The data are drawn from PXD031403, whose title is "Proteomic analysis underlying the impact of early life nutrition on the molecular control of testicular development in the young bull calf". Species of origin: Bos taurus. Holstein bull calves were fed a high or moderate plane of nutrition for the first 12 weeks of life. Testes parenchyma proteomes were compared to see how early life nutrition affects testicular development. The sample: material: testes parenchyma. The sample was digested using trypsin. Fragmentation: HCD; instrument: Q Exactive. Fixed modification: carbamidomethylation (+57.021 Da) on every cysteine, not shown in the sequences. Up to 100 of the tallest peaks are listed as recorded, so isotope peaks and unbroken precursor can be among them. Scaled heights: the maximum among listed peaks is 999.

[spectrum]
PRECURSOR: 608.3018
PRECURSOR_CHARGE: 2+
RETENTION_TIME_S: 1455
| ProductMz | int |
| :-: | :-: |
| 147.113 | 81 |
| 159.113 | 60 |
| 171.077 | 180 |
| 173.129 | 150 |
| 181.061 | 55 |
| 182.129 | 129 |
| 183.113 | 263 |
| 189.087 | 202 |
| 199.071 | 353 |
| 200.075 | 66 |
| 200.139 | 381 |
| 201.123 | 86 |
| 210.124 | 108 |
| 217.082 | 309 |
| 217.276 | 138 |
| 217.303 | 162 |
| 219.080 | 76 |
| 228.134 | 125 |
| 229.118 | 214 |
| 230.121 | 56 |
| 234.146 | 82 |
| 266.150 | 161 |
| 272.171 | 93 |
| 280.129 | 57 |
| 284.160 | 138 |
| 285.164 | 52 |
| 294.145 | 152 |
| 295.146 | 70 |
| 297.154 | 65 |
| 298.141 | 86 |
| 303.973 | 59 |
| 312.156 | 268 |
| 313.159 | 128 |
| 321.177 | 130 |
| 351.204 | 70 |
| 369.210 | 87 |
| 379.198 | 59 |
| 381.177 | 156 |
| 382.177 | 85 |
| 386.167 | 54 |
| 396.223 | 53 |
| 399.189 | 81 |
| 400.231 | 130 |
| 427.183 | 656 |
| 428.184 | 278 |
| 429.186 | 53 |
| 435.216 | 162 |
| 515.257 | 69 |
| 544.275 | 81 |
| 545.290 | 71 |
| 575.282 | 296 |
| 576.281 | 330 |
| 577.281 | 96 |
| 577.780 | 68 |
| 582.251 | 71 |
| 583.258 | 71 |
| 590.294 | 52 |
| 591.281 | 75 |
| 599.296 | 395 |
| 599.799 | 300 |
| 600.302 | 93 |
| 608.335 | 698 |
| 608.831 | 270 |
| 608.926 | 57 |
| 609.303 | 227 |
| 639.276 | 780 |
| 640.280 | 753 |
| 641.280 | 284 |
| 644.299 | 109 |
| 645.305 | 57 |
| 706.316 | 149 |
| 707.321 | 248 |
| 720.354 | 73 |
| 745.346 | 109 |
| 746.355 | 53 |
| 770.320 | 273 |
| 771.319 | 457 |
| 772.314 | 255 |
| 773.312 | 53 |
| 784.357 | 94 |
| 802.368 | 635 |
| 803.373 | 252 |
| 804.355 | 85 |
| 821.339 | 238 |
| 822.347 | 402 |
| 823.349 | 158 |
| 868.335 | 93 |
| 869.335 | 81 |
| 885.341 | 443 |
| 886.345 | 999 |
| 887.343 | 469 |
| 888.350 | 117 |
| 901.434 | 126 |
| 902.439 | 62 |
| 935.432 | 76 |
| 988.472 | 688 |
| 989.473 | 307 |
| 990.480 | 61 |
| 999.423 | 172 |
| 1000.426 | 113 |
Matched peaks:
m/z 200.139: a2
m/z 210.124: b2-H2O
m/z 228.134: b2
m/z 272.171: y2
m/z 297.154: b3-H2O
m/z 298.141: b3-NH3
m/z 396.223: b4-H2O
m/z 400.231: y3
m/z 515.257: y4
m/z 544.275: y10^2+
m/z 599.296: prec-H2O^2+
m/z 599.799: prec-H2O^2+ 13C
m/z 600.302: prec-H2O^2+ 13C2
m/z 644.299: y5
m/z 645.305: y5 13C
m/z 745.346: y6
m/z 746.355: y6 13C
m/z 784.357: y7-H2O
m/z 802.368: y7
m/z 803.373: y7 13C
m/z 901.434: y8
m/z 902.439: y8 13C
m/z 988.472: y9
m/z 989.473: y9 13C
m/z 990.480: y9 13C2
What it could be:
1) QVSVGTEDQPR [0.99]
Modified residues: none | Calculated monoisotopic mass: 1214.5891 Da | Share of listed intensity explained: 23% | Cleavages seen: 9 of 10 | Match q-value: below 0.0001 | Neutral mass: 1214.589 Da | Residues the ladder does not order: P10-R11
Further peaks fit a co-eluting peptide: ESIDMGM(ox)NSSK, charge 2, m/z 607.76; its peaks: y1 147.113, b2 217.082, y2 234.146, y3 321.177, y4 435.216, y5 582.251, y6 639.276, y7 770.320, y8 885.341